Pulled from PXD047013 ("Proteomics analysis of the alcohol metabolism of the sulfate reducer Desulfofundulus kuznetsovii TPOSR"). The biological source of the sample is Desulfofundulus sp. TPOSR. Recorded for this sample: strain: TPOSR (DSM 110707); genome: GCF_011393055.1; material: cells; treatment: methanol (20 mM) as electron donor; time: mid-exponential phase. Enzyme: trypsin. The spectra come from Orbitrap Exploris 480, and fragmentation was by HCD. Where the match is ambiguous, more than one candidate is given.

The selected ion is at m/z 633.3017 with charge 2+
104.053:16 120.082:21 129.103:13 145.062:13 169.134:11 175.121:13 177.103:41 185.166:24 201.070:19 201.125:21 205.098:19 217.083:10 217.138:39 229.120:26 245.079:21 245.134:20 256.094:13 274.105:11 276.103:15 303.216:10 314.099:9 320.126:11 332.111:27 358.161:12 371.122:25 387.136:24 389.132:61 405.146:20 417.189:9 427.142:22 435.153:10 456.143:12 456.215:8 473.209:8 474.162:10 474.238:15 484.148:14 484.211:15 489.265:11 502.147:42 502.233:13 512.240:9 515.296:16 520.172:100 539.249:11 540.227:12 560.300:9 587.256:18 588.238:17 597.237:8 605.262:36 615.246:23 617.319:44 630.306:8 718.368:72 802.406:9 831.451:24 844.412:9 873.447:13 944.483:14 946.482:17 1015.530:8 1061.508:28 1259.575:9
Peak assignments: 120.082 = imm. F, 175.121 = y1, 177.103 = a2, 205.098 = b2, 320.126 = b3, 435.153 = b4, 489.265 = y3, 560.300 = y4, 617.319 = y5, 718.368 = y6, 831.451 = y7, 946.482 = y8, 1061.508 = y9
Match: GFDDLTGAWQR
ID confidence: 99%
Modified residues: none
Chemical formula: C56H80N16O18
Monoisotopic mass: 1264.5836 Da
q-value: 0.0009
Termini: one end was not made by the enzyme